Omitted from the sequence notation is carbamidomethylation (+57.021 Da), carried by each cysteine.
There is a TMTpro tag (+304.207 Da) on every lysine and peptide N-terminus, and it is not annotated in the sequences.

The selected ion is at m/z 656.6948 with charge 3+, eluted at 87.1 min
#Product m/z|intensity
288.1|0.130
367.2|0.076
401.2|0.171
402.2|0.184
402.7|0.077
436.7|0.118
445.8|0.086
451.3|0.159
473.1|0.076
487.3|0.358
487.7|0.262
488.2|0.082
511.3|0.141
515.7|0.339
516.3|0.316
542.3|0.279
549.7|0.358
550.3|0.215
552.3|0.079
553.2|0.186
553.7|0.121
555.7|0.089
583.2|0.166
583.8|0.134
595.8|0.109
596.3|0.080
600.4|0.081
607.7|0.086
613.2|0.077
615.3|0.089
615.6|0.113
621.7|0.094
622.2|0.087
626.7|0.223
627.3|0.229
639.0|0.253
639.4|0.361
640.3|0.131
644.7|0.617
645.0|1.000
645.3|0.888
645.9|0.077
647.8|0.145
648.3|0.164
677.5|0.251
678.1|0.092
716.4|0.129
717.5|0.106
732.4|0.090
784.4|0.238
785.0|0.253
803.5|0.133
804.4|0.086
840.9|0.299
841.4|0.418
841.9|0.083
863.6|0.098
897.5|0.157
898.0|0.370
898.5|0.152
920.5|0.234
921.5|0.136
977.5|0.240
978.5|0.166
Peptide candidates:
1. ALDAGASTGGFTDVLLR (90%)
Mods: only the fixed ones; Theoretical neutral mass: 1967.0648 Da; Error: -1.2 ppm; Precursor neutral mass: 1967.063 Da; Residues whose order the peaks leave open: A1-G5, S7-T8, D13-V14
Fragment ions:
m/z 288.1: y(2)
m/z 401.2: y(3)
m/z 615.3: y(5)
m/z 716.4: y(6)
m/z 863.6: y(7)
m/z 920.5: y(8)
m/z 977.5: y(9)
m/z 583.2: y(11)++
m/z 732.4: b(5)
m/z 803.5: b(6)
m/z 553.2: b(10)++
m/z 626.7: b(11)++
m/z 677.5: b(12)++
m/z 784.4: b(14)++
m/z 841.4: b(15)++
m/z 898.0: b(16)++
m/z 487.3: b(8)-H2O++
m/z 515.7: b(9)-H2O++
m/z 804.4: b(6) 13C
m/z 921.5: y(8) 13C
m/z 978.5: y(9) 13C

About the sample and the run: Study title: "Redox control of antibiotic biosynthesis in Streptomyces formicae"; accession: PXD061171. The sample derives from Streptomyces formicae. Conditions of this sample: material: whole-cell biomass; medium: SFM agar; time: 5 days growth. The protease here was trypsin. Acquisition: CID on Orbitrap Eclipse. The fragment scans are low resolution (about ±0.5 m/z).